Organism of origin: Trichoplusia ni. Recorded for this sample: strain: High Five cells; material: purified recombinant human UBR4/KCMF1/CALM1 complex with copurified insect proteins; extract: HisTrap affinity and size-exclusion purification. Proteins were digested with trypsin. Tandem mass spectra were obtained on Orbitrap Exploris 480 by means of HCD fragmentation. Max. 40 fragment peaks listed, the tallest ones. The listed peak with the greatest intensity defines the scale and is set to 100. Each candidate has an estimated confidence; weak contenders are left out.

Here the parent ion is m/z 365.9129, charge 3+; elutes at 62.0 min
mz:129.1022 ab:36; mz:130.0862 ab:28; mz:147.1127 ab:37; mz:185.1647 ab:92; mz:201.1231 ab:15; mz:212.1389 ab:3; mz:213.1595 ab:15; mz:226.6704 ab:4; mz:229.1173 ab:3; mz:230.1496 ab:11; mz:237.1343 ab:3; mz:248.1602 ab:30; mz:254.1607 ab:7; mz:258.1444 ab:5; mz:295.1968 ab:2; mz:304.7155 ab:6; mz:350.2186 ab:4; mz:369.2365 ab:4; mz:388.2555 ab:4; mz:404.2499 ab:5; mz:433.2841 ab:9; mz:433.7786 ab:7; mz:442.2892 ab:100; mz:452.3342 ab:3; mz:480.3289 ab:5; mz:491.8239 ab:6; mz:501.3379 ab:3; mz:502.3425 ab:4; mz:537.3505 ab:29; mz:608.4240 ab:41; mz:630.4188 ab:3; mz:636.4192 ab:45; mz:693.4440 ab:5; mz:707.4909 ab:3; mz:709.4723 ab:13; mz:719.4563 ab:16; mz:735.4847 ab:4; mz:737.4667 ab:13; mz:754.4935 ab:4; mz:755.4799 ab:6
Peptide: LVPRLLGVTK
Confidence: 0.99
Molecular formula: C51H94N14O12
Intensity explained: 78%
Backbone bonds with an ion: 6 of 9
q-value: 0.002
Taxon: Trichoplusia ni
Neutral mass: 1094.717 Da
Interpreted peaks:
  129.1022 y1-H2O
  130.0862 y1-NH3
  147.1127 y1
  185.1647 a2
  201.1231 internal-VT
  213.1595 b2
  230.1496 y2-H2O
  248.1602 y2
  254.1607 internal-PR
  258.1444 internal-GVT
  295.1968 y8+++
  404.2499 y4
  433.2841 y8-H2O++
  433.7786 y8-NH3++
  442.2892 y8++
  480.3289 internal-PRLL
  491.8239 y9++
  537.3505 internal-PRLLG
  630.4188 y6
  636.4192 internal-PRLLGV